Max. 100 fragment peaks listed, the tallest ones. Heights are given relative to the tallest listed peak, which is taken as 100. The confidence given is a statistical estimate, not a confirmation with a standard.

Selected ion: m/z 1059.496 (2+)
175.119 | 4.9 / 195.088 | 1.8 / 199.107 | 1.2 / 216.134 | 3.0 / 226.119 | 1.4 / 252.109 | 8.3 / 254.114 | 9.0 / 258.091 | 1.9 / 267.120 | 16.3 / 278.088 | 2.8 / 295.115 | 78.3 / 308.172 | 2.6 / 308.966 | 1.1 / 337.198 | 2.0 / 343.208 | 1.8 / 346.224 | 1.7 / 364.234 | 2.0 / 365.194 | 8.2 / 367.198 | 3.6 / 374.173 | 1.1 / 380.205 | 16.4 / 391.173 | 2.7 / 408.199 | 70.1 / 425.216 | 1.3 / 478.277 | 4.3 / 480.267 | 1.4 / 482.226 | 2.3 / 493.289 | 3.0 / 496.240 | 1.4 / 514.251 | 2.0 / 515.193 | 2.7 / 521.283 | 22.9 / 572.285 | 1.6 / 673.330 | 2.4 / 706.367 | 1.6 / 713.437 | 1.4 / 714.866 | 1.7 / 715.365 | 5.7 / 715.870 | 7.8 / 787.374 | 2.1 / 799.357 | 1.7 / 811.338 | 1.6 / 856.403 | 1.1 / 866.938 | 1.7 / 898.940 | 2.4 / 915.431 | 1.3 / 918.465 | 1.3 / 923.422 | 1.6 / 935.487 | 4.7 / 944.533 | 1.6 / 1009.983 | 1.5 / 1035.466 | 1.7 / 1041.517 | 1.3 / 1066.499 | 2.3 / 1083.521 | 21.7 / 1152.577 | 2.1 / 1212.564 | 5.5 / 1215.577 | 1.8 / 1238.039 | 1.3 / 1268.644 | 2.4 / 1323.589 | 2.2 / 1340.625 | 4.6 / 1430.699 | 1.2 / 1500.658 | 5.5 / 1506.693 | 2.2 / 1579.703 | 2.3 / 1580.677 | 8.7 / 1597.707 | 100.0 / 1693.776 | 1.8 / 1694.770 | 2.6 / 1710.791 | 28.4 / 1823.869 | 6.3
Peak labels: 175.119 [y1], 425.216 [y3], 572.285 [y4], 673.330 [y5], 787.374 [y6], 915.431 [y7], 1083.521 [y9], 1212.564 [y10], 1340.625 [y11], 1500.658 [y12], 1597.707 [y13], 799.357 [y13++], 1710.791 [y14], 1823.869 [y15], 295.115 [b3], 408.199 [b4], 521.283 [b5], 1035.466 [b9], 1693.776 [b15], 1066.499 [y9-NH3], 1323.589 [y11-NH3], 1579.703 [y13-H2O], 1580.677 [y13-NH3], 267.120 [a3], 380.205 [a4], 493.289 [a5], 195.088 [GH internal], 258.091 [PC[+57.0215] internal], 308.172 [GHI internal], 364.234 [HIL internal], 515.193 [PC[+57.0215]QE internal], 1694.770 [b15 iso1]
Ranking:
- [+43.0058]-GGHILPC[+57.0215]QEPAQNTFYSR (confidence 99%)
PTMs: carbamylation on the N-terminus and carbamidomethylation on C7
Elemental formula: C91H136N28O29S
Intensity explained: 80%
Taxon: Homo sapiens
Order not shown by the fragments: G1-H3, P10-A11, Y16-S17

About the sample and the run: The sample comes from Homo sapiens. Sample conditions: clinical group: histologically normal; time: fetal; material: gut; extract: basic reversed-phase peptide fractionation; method: basic reversed-phase fractionation, LTQ Orbitrap Elite; fraction: 09. Protease for the digest: trypsin. The data were collected using HCD fragmentation.